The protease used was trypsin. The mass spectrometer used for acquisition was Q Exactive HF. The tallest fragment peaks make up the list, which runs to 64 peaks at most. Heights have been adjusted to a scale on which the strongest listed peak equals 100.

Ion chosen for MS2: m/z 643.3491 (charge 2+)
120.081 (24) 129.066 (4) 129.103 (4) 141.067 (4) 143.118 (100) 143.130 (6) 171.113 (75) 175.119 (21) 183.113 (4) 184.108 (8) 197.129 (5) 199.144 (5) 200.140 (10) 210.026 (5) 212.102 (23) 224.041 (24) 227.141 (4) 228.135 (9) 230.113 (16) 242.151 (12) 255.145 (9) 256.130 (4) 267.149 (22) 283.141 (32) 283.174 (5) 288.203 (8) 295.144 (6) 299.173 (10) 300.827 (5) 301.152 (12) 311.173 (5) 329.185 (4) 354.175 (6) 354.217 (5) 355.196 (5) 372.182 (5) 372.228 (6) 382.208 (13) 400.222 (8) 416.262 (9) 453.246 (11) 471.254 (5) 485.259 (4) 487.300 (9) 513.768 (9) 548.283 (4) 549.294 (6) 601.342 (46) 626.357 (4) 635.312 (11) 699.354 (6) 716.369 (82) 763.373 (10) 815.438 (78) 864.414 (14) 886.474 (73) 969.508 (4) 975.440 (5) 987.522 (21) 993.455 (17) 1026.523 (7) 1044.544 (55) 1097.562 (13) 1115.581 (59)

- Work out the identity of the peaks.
  - 175.119: y1 +R
- 288.203: y2 +L
- 416.262: y3 +Q
- 487.300: y4 +A
- 601.342: y5 +N
- 716.369: y6 +D
- 815.438: y7 +V
- 886.474: y8 +A
- 987.522: y9 +T
- 1044.544: y10 +G
- 1115.581: y11 +A
- 171.113: b2 +AV
- 242.151: b3 +A
- 299.173: b4 +G
- 400.222: b5 +T
- 471.254: b6 +A
- 969.508: y9-H2O
- 485.259: y9-H2O^2
- 513.768: y10-H2O^2
- 1097.562: y11-H2O
- 549.294: y11-H2O^2
- 382.208: b5-H2O
- 453.246: b6-H2O
- 143.118: a2
- 129.066: int(AG)
- 212.102: int(AGT-H2O)
- 228.135: int(VAG)
- 230.113: int(AGT)
- 301.152: int(AGTA)
- 329.185: int(VAGT)

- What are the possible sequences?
  AVAGTAVDNAQLR
Estimated confidence: 0.99
Likely also present: FFETQSSTGQR, 2+, precursor 644.30. Ions: b2 295.144, y6 635.312, y7 763.373, y8 864.414, y9 993.455